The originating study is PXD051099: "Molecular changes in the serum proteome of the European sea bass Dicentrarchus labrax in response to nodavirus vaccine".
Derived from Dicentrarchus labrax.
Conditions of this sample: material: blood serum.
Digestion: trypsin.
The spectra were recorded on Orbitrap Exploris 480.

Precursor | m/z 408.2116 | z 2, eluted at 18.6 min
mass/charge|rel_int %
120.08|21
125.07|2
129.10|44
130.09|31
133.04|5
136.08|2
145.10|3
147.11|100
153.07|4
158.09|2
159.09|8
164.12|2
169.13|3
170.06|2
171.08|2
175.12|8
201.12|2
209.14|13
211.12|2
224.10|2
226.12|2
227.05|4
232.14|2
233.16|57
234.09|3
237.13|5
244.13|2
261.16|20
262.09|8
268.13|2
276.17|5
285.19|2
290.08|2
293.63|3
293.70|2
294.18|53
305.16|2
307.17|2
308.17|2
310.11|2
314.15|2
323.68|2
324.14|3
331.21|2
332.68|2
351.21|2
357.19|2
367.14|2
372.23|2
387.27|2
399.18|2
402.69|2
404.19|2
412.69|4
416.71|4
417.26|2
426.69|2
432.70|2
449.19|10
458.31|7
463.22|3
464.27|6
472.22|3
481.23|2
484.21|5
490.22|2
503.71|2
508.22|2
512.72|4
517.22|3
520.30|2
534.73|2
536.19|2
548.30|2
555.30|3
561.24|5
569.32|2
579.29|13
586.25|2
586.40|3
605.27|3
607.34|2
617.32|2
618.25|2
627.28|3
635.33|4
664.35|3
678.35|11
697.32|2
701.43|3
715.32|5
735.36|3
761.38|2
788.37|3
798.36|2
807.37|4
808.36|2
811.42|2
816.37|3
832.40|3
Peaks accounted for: {"y1+": 175.12, "y4+": 464.27, "y5+": 579.29, "y6+": 678.35, "b2+": 237.13, "y1-NH3+": 158.09, "y2-NH3+": 305.16, "a2+": 209.14, "F immonium": 120.08}
Top candidate: HVDAAFR (confidence 45%)
Measured neutral mass: 814.409 Da